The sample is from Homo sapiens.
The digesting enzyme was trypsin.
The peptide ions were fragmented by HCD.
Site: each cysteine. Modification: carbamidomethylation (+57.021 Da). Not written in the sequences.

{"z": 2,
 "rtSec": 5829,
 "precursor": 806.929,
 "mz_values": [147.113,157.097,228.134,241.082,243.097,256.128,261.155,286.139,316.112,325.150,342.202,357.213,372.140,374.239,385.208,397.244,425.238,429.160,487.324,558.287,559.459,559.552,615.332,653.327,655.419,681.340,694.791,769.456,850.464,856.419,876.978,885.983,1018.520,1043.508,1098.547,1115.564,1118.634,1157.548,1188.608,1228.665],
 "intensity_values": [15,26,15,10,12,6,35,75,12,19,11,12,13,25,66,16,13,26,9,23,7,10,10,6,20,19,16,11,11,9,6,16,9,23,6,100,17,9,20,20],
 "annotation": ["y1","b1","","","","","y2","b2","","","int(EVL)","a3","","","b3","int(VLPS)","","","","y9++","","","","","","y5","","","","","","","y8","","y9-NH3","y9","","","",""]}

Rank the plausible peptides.
[Carbamyl]-IEVLPSHLFLCNK [0.98]

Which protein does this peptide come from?
Volume-regulated anion channel subunit LRRC8C (LRRC8C, Q8TDW0), residues 672 to 684.

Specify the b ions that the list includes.
b1, b2 and b3.